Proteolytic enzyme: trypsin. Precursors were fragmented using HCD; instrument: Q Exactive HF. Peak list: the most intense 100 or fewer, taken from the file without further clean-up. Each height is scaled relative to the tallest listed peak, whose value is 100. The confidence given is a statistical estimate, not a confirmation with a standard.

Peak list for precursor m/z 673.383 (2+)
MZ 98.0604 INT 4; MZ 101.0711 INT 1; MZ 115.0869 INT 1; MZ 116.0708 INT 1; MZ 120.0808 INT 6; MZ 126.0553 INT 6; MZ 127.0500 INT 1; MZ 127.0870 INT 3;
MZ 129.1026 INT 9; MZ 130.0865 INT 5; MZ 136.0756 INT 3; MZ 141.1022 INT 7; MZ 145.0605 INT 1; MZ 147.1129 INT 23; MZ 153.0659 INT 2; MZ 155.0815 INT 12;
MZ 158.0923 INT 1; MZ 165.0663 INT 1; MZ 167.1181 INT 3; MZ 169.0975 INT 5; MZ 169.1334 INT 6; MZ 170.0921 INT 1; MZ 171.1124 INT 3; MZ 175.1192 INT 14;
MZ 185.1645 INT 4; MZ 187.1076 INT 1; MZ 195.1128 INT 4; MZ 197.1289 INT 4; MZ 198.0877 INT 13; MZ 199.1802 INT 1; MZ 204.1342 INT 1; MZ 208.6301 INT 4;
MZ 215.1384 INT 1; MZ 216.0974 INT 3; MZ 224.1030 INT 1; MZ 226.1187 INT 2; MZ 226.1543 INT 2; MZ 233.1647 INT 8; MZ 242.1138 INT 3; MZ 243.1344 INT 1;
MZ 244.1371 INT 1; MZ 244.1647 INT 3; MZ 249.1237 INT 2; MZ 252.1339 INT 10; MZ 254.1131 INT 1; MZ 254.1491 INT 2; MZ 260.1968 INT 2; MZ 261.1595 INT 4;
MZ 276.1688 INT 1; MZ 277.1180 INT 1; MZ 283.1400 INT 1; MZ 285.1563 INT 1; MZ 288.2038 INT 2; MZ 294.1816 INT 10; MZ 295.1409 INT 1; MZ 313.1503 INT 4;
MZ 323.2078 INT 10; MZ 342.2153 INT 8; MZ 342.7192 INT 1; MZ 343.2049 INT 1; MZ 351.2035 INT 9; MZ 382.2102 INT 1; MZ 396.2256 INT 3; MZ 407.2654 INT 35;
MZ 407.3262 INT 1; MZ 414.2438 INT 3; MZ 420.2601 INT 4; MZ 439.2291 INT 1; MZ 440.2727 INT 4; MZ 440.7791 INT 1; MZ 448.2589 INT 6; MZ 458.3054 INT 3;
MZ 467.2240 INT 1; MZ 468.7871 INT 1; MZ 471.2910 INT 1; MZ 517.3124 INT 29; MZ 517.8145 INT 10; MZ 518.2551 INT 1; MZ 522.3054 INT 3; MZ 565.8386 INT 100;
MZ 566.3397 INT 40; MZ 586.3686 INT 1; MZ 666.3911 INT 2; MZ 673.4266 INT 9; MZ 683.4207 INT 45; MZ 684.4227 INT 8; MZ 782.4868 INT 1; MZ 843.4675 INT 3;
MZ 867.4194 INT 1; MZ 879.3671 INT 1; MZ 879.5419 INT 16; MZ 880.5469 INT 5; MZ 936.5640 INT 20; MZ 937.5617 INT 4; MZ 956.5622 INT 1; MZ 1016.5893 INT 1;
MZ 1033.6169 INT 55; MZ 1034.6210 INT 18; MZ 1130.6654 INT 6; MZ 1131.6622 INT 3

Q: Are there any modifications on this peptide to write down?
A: No modifications to list.

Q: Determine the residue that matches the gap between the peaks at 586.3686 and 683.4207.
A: The step is 97.0521; proline (P) has residue mass 97.0528 and matches it.

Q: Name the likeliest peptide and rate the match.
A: GSAPPGPVPQGLIR
Confidence in the match: confident
Alternatives: none

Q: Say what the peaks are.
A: y1 +R = 175.1192, y2 +I = 288.2038, y4 +GL = 458.3054, y5 +Q = 586.3686, y6 +P = 683.4207, y7 +V = 782.4868, y8 +P = 879.5419, y8^2 = 440.2727, y9 +G = 936.5640, y9^2 = 468.7871, y10 +P = 1033.6169, y10^2 = 517.3124, y11 +P = 1130.6654, y11^2 = 565.8386, b2 +GS = 145.0605, b3 +A = 216.0974, b4 +P = 313.1503, b6 +PG = 467.2240, y1-NH3 = 158.0923, y6-NH3 = 666.3911, y10-NH3 = 1016.5893, b2-H2O = 127.0500, b3-H2O = 198.0877, b4-H2O = 295.1409, a4 = 285.1563, a6 = 439.2291, PG-CO internal = 127.0870, AP-CO internal = 141.1022, PG internal = 155.0815, PP-CO internal = 167.1181, AP internal = 169.0975, PV-CO internal = 169.1334, GL internal = 171.1124, PP internal = 195.1128, PV internal = 197.1289, PQ internal = 226.1187, PPG internal = 252.1339, GPV internal = 254.1491, PQG internal = 283.1400, PVP internal = 294.1816, PGPV internal = 351.2035, VPQG internal = 382.2102, PQGL internal = 396.2256, PPGPV internal = 448.2589, immonium Q = 101.0711, y10^2+i = 517.8145, y11^2+i = 566.3397, y6+i = 684.4227, y8+i = 880.5469, y9+i = 937.5617, y10+i = 1034.6210, y11+i = 1131.6622

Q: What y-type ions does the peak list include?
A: y1, y2, y4, y5, y6, y7, y8, y9, y10 and y11.

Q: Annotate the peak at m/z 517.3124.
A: m/z 517.3124, ion y10^2, the last 10 residues (PGPVPQGLIR), charge 2+.